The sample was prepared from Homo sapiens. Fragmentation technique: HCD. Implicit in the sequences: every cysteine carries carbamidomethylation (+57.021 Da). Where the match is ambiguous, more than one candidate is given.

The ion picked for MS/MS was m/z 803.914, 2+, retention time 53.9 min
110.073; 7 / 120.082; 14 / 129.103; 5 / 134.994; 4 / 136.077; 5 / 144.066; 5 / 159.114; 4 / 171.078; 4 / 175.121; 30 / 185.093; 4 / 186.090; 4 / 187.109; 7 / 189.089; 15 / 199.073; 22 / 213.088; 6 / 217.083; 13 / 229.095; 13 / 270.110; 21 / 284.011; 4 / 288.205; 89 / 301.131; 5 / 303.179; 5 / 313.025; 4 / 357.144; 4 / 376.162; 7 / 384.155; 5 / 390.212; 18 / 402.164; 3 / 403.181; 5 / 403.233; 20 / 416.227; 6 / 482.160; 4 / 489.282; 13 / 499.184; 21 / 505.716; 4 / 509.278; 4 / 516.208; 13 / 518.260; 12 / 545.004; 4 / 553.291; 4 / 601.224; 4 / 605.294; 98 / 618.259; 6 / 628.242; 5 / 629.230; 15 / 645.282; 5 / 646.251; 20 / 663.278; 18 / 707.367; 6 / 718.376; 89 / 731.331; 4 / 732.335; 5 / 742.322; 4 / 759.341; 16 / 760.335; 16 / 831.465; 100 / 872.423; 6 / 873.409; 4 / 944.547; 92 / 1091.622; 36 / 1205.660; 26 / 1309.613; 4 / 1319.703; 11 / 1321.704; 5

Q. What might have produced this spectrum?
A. DTANNFLLISDDLR
Est. probability: 0.99
Could also be: none

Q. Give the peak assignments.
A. 120.082 (F immonium) | 175.121 (y1) | 186.090 (internal AN) | 189.089 (a2) | 199.073 (b2-H2O) | 217.083 (b2) | 229.095 (internal NN) | 270.110 (b3-H2O) | 288.205 (y2) | 376.162 (internal NNF) | 384.155 (b4-H2O) | 402.164 (b4) | 403.233 (y3) | 499.184 (b5-NH3) | 516.208 (b5) | 518.260 (y4) | 605.294 (y5) | 646.251 (b6-NH3) | 663.278 (b6) | 718.376 (y6) | 759.341 (b7-NH3) | 831.465 (y7) | 872.423 (b8-NH3) | 944.547 (y8) | 1091.622 (y9) | 1205.660 (y10) | 1319.703 (y11)

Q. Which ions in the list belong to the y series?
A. y1, y2, y3, y4, y5, y6, y7, y8, y9, y10 and y11.

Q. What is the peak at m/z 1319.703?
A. m/z 1319.703 is y11: the last 11 residues (NNFLLISDDLR), charge 1+.

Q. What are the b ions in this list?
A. b2, b4, b5 and b6.